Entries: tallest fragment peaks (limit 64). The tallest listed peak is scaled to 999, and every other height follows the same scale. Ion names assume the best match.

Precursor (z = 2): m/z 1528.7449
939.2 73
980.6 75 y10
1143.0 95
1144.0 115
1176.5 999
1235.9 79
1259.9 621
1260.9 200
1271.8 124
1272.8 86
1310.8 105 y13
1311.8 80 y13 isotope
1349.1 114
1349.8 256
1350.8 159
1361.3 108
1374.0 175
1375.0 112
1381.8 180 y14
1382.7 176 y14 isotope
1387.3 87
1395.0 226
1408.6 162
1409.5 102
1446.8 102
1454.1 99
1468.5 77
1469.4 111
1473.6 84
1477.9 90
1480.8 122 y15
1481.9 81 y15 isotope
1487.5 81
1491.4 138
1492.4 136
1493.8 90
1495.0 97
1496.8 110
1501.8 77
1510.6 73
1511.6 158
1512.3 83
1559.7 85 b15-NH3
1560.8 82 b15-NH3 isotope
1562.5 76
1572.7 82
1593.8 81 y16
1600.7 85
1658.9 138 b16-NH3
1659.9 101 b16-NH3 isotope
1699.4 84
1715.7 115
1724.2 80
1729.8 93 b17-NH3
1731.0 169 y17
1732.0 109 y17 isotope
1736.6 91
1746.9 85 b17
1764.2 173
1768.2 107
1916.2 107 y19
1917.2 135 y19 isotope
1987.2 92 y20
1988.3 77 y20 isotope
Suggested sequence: QLPEEEAAAMAGQHLVAC[+57.0215]GLLASADSAFAK (90%)
Modifications: carbamidomethylation on C18; Elemental formula: C131H210N36O44S2; Calculated monoisotopic mass: 3055.4743 Da; Bonds covered: 8 of 29; Protein: glutamate--tRNA ligase (CHLRE_07g313700v5, A0A2K3DII9); Position in protein: 383-412; Measured neutral mass: 3055.475 Da

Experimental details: The biological source of the sample is Chlamydomonas reinhardtii. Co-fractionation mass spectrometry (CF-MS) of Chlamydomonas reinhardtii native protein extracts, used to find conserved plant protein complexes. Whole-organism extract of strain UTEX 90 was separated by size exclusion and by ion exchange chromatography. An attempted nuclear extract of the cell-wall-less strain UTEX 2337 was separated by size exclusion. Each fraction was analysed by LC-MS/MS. Sample conditions: run type: fraction series; strain: UTEX 2337 (cell wall-less); material: whole cells; extract: nuclear extract (CelLytic PN kit); method: size exclusion fractionation (BioSep-SEC-s4000), Orbitrap Fusion; fraction: 34. Peptides were produced with trypsin as the protease. Low-resolution MS/MS; allow 0.5 m/z on fragment masses.